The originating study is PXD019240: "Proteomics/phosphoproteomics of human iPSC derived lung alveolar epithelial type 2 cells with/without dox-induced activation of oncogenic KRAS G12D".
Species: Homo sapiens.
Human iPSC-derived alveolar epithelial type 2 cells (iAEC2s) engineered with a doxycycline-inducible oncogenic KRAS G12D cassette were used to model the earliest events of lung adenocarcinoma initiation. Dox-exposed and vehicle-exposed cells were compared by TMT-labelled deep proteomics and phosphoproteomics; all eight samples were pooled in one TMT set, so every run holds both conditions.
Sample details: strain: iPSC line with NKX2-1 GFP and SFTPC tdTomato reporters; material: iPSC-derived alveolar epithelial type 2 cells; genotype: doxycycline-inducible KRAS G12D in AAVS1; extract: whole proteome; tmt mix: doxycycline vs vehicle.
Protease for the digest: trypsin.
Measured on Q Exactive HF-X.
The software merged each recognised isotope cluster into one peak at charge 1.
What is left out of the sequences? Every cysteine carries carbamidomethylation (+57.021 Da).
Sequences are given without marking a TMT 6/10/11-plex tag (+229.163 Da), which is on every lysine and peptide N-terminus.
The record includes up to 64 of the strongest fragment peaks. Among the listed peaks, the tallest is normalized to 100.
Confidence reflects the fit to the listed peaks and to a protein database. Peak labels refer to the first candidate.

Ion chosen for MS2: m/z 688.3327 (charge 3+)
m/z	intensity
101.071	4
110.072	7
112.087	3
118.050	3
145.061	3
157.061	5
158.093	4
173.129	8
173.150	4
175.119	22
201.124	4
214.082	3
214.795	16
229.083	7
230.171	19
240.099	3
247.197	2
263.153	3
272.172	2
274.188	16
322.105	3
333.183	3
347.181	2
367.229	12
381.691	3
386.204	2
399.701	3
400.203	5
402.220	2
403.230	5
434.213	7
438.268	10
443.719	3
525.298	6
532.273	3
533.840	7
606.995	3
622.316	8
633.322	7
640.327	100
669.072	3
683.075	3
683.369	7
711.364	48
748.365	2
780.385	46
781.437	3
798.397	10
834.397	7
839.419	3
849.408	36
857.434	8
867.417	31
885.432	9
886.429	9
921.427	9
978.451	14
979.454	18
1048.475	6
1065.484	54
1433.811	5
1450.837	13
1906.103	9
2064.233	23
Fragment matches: 175.119 = y1, 274.188 = y2, 403.230 = y3, 532.273 = y4, 633.322 = y5, 834.397 = y7, 921.427 = y8, 978.451 = y9, 1065.484 = y10, 367.229 = b1, 438.268 = b2, 525.298 = b3, 263.153 = b3(2+), 640.327 = b4, 711.364 = b5, 798.397 = b6, 399.701 = b6(2+), 885.432 = b7, 158.093 = y1-17, 386.204 = y3-17, 622.316 = b4-18, 347.181 = b5-18(2+), 780.385 = b6-18, 867.417 = b7-18, 434.213 = b7-18(2+), 683.369 = a5, 857.434 = a7, 145.061 = int. SG, 173.129 = int. SI-28, 201.124 = int. SI, 110.072 = imm. H, 112.087 = imm. R-17, 230.171 = intact tag, 886.429 = b7 M+1
Top hit: HASDASSISGSSNTEEVR, secure
Bond coverage: 16 of 17 | Measured neutral mass: 2061.976 Da